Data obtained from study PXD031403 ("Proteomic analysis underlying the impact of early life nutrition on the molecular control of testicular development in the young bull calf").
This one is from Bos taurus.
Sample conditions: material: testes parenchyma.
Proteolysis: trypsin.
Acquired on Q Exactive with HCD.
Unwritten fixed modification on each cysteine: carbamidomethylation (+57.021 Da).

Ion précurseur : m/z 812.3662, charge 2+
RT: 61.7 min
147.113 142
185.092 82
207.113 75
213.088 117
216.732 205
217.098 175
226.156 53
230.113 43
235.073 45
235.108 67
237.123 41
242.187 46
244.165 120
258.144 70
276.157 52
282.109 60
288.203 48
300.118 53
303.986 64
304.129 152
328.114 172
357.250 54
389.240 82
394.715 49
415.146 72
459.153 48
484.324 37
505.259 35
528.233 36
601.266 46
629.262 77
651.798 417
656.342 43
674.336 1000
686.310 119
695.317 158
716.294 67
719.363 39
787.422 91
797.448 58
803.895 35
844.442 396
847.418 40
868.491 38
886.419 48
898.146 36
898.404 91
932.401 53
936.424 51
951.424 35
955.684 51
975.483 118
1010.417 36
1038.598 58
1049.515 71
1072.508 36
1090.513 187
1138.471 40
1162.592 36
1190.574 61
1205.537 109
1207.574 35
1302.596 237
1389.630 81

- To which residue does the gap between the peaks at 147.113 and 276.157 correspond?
  gap=129.044; residue=glutamate (E); residue mass=129.043

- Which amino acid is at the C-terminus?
  K = lysine.

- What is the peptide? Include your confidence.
  FSSPDDMGLP[Oxidation]GDLEK (prob. 99%)

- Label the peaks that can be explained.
  147.113 (y1+), 185.092 (internal SP), 207.113 (a2+), 213.088 (internal PD), 217.098 (b2-H2O+), 235.108 (b2+), 258.144 (y2-H2O+), 276.157 (y2+), 282.109 (internal SPD-H2O), 300.118 (internal SPD), 304.129 (b3-H2O+), 328.114 (internal PDD), 389.240 (y3+), 415.146 (internal SPDD), 459.153 (internal PDDM), 528.233 (internal P[Oxidation]GDLE), 629.262 (internal PDDMGL), 651.798 (y12++), 674.336 (y6+), 686.310 (y13-H2O++), 695.317 (y13++), 787.422 (y7+), 844.442 (y8+), 975.483 (y9+), 1072.508 (y10-H2O+), 1090.513 (y10+), 1205.537 (y11+), 1302.596 (y12+), 1389.630 (y13+)